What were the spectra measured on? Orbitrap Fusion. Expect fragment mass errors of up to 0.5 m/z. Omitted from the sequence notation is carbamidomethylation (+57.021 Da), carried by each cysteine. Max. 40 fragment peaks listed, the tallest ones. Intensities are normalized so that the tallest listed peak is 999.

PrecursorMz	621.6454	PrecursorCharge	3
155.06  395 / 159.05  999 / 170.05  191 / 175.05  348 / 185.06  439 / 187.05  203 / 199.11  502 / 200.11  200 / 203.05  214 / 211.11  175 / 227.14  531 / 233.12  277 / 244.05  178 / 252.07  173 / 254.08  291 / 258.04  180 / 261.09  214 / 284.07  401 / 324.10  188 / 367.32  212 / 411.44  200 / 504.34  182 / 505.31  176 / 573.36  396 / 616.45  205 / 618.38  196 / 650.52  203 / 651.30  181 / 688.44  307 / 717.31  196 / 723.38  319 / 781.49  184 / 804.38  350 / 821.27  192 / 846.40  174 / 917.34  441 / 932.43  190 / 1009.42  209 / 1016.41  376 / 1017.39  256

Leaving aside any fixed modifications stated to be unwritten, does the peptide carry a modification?
Yes, the peptide is modified: a heavy SILAC label on K18.

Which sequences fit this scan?
DSVWGSGGGQQSVNHLVK[Label:13C(6)15N(2)] [0.99]

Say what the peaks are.
y1	155.06
imm. W	159.05
a2	175.05
b2-H2O	185.06
b2	203.05
y2	254.08
b3-H2O	284.07
y3	367.32
y12+++	411.44
y4	504.34
y12++	616.45
y5	618.38
y14++	688.44
y6	717.31
y15++	781.49
y7	804.38
y8	932.43

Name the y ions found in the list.
y1, y2, y3, y4, y5, y6, y7, y8, y12, y14 and y15.